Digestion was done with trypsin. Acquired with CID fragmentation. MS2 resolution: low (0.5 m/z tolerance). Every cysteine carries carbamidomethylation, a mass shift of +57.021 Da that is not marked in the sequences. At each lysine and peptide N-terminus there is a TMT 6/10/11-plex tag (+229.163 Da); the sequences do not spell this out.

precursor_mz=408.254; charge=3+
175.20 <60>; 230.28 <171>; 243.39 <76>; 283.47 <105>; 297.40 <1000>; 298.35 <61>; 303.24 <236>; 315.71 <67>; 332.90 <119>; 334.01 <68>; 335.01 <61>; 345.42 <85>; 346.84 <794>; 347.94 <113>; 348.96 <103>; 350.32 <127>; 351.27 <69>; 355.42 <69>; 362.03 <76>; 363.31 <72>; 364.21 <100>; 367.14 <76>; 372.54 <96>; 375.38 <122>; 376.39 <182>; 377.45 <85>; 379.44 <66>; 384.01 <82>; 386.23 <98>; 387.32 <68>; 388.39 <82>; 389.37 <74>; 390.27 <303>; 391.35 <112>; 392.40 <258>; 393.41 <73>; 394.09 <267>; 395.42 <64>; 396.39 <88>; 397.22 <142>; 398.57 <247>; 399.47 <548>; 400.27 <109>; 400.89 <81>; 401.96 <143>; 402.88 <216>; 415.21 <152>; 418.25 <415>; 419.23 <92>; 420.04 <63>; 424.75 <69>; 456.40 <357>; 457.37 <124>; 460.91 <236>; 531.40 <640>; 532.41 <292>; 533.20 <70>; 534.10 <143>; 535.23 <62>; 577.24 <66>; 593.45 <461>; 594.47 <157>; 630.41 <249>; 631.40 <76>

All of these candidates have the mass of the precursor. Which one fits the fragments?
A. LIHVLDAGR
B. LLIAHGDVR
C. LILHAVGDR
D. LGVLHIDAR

A = LIHVLDAGR.

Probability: 0.98
Marked peaks: 175.20 y1, 297.40 b3 2+, 303.24 y3, 315.71 y6 2+, 346.84 b4 2+, 418.25 y4, 419.23 y4 iso1, 456.40 b2, 457.37 b2 iso1, 460.91 b6 2+, 531.40 y5, 532.41 y5 iso1, 593.45 b3, 594.47 b3 iso1, 630.41 y6, 631.40 y6 iso1